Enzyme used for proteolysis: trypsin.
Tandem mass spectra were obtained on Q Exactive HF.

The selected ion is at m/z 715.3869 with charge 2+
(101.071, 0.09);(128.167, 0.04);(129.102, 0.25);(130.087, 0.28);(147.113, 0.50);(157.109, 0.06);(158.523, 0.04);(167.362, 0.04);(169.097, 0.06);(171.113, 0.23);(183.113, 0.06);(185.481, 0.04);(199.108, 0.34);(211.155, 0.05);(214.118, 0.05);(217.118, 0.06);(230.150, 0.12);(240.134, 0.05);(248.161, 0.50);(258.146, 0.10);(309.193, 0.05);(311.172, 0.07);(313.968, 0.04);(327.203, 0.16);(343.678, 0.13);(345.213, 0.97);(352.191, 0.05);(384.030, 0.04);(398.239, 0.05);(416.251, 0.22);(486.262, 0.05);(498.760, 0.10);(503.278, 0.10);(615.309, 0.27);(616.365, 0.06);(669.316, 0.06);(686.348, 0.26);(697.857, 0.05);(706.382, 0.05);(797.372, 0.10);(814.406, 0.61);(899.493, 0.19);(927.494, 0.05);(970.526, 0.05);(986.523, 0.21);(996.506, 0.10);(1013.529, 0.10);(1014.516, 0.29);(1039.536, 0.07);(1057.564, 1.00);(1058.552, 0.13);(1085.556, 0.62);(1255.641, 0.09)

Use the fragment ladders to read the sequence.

The 2+ precursor at m/z 715.3869 corresponds to a neutral mass of 1428.759 Da.

y fragments, read from the C-terminus, starting with one water and one proton (19.018):
y1 147.113: +128.095 = K
y2 248.161: +101.048 = T
y3 345.213: +97.052 = P
y4 416.251: +71.038 = A
y5 503.278: +87.027 = S
y6 616.365: +113.087 = L/I
Last y ion to whole peptide (MH+): 813.40 = a gap that this step does not resolve

b series, read from the N-terminus, beginning at a proton (1.007):
b(n) 486.262: +485.255 = a gap that this step does not resolve
b(n) 615.309: +129.047 = E
b(n) 686.348: +71.039 = A
b(n) 814.406: +128.058 = Q
b(n) 927.494: +113.088 = L/I
b(n) 1014.516: +87.022 = S
b(n) 1085.556: +71.040 = A
The gap from the last b ion to the whole peptide (MH+, less water) is 326.20, which corresponds to a gap that this step does not resolve

The steps fix [gap 485.255]EAQLSAPTK, where a mass stands for residues that they leave open. I and L are not distinguished.

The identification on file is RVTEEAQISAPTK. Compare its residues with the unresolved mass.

485.255 = RVTE (calculated 485.260)
Whole peptide: calculated 1428.757 Da, measured 1428.759.

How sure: near certain
Interpreted peaks:
immonium Q 101.071
y1-18 129.102
y1-17 130.087
y1 147.113
internal AP 169.097
internal PT-28 171.113
internal PT 199.108
y2-18 230.150
y2 248.161
y3-18 327.203
b6(2+) 343.678
y3 345.213
y4-18 398.239
y4 416.251
b4 486.262
b9-18(2+) 498.760
y5 503.278
b5 615.309
y6 616.365
b6-17 669.316
b6 686.348
precursor-18(2+) 706.382
b7-17 797.372
b7 814.406
a8 899.493
b8 927.494
a9 986.523
b9-18 996.506
b9 1014.516
a10 1057.564
b10 1085.556
y12-18 1255.641